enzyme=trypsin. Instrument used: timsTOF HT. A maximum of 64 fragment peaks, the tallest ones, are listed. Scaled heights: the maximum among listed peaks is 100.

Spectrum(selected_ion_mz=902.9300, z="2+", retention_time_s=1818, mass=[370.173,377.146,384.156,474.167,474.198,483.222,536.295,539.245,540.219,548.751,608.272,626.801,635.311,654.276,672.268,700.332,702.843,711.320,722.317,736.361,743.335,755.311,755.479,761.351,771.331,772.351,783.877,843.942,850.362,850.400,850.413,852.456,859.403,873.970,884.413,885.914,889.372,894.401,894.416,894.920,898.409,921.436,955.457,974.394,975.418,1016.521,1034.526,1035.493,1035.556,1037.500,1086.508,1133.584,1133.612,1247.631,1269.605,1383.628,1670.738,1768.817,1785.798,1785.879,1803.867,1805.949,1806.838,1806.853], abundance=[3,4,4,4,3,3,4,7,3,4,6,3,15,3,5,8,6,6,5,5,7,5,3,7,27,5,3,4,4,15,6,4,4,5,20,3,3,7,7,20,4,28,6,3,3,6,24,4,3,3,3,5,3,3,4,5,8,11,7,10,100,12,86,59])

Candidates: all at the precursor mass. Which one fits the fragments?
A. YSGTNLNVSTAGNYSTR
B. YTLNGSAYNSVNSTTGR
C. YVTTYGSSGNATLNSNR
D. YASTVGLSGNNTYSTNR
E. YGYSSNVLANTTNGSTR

E, sequence YGYSSNVLANTTNGSTR. Number of matched b and y ions: 1 for A, 1 for B, 1 for C, 0 for D and 12 for E.

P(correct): 99%
Fragment assignments: 921.436 (y9) | 771.331 (b7) | 1034.526 (y10) | 884.413 (b8) | 635.311 (y6) | 850.400 (y8) | 743.335 (a7) | 894.416 (precursor-NH3++) | 955.457 (b9) | 702.843 (y14-NH3++) | 1016.521 (y10-H2O) | 736.361 (y7) | 1133.584 (y11) | 672.268 (b6) | 384.156 (b3) | 540.219 (b5-H2O) | 1247.631 (y12) | 783.877 (y15-H2O++)